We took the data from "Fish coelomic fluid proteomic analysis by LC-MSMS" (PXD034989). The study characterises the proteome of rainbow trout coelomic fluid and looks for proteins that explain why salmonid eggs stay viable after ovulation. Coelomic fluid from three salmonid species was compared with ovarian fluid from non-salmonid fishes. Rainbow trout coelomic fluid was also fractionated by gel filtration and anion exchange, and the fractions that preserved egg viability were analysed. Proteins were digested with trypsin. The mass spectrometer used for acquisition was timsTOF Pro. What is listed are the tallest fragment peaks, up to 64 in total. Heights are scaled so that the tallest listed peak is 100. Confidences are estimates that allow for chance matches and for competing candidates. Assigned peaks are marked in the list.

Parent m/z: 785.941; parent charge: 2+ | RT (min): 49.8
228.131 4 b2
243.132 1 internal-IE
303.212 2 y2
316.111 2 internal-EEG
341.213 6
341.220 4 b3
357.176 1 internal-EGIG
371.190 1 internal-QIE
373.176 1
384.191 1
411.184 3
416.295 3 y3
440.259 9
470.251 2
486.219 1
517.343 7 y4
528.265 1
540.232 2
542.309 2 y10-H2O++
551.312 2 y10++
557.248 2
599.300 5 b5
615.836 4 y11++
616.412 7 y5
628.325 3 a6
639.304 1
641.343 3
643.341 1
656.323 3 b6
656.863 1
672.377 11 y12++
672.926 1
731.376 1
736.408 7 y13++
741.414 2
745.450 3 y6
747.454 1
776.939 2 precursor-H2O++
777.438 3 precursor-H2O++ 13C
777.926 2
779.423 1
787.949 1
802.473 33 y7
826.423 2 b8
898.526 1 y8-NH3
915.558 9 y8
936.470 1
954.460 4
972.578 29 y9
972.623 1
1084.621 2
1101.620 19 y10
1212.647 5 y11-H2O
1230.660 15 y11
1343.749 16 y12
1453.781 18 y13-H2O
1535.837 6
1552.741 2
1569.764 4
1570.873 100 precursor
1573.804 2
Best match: VQIEEGIGEVTLKR (99%)
Formula: C68H119N19O23
Share of listed intensity explained: 83%
Bond coverage: 12 of 13
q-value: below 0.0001
Measured neutral mass: 1569.867 Da
Order not fixed by the main ion series: K13-R14